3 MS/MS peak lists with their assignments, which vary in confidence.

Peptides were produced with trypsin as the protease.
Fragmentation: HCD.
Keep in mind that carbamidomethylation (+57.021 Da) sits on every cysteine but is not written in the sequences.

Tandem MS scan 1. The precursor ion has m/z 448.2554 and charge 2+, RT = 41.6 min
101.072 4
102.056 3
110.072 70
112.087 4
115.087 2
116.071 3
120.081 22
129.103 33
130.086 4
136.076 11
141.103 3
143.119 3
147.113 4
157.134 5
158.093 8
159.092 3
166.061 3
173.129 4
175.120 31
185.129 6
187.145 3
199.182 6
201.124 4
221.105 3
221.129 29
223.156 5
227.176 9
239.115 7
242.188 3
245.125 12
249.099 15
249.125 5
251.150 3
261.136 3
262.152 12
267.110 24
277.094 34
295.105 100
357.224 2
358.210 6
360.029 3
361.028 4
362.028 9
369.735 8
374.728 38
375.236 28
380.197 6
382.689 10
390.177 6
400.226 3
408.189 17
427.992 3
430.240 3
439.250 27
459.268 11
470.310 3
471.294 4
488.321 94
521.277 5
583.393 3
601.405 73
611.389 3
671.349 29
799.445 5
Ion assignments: 175.120 y1, 262.152 y2, 375.236 y3, 488.321 y4, 601.405 y5, 369.735 y6²⁺, 295.105 b2, 408.189 b3, 521.277 b4, 158.093 y1-NH3, 245.125 y2-NH3, 357.224 y3-H2O, 358.210 y3-NH3, 470.310 y4-H2O, 471.294 y4-NH3, 583.393 y5-H2O, 277.094 b2-H2O, 390.177 b3-H2O, 267.110 a2, 380.197 a3, 439.250 precursor-H2O²⁺, 173.129 int. LS-CO, 199.182 int. IL-CO, 201.124 int. LS, 223.156 int. HI-CO, 227.176 int. IL, 251.150 int. HI, 102.056 imm E, 110.072 imm H, 112.087 imm R-NH3
Leading candidate: [+27.9949]-EHILLSR
How sure: fairly high
Formula: C39H66N12O12
Monoisotopic mass: 894.4923 Da
Precursor neutral mass: 894.496 Da
Order taken from the database: none

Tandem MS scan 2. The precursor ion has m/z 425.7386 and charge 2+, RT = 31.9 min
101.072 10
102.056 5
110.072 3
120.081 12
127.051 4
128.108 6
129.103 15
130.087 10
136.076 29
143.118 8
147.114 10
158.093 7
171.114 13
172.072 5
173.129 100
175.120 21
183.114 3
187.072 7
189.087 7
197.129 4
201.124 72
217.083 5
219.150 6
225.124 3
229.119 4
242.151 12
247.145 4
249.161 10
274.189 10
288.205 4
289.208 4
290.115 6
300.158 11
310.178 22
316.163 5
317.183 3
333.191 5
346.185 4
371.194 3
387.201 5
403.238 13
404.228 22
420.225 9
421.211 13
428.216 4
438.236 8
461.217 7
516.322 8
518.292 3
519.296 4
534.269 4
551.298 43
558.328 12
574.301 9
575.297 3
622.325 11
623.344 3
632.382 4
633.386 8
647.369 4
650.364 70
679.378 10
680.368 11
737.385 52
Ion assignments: 147.114 y1, 310.178 y2, 438.236 y3, 680.368 y5, 737.385 y6, 171.114 b2, 300.158 b3, 129.103 y1-H2O, 130.087 y1-NH3, 420.225 y3-H2O, 421.211 y3-NH3, 143.118 a2, 371.194 int. EIQ, 428.216 int. GEIQ, 101.072 imm Q, 102.056 imm E, 136.076 imm Y
Leading candidate: LGEIQYK
How sure: fairly high
Formula: C39H63N9O12
Monoisotopic mass: 849.4596 Da
Precursor neutral mass: 849.463 Da
Order taken from the database: none

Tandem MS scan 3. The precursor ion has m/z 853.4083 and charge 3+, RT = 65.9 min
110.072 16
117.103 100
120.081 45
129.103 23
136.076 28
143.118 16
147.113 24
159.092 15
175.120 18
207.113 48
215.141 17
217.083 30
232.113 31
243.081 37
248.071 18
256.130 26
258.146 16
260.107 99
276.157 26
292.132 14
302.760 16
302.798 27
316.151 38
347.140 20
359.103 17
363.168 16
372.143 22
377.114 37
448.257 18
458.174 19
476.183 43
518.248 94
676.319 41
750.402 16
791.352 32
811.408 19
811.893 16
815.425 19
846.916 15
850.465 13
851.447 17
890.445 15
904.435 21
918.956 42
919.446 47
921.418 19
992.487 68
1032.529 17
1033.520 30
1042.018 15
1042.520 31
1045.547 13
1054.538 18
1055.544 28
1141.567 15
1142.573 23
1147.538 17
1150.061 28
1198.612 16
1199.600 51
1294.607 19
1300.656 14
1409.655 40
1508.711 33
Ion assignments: 147.113 y1, 276.157 y2, 518.248 y4, 676.319 y6, 791.352 y7, 904.435 y8, 1032.529 y9, 1147.538 y10, 1294.607 y11, 811.408 y14²⁺, 846.916 y15²⁺, 890.445 y16²⁺, 918.956 y17²⁺, 992.487 y18²⁺, 1042.018 y19²⁺, 1150.061 y21²⁺, 260.107 b2, 347.140 b3, 476.183 b4, 129.103 y1-H2O, 258.146 y2-H2O, 1033.520 y19-NH3²⁺, 458.174 b4-H2O, 232.113 a2, 217.083 int. SE, 248.071 int. CS, 292.132 int. FGS, 316.151 int. SEV, 359.103 int. CSE-H2O, 363.168 int. FGSA, 372.143 int. P[+15.9949]EE, 377.114 int. CSE, 120.081 imm F, 1042.520 y19²⁺ isotope
Leading candidate: VCSEVFGSAVVEFDKIDSAP[+15.9949]EEK
How sure: medium
Precursor neutral mass: 2557.203 Da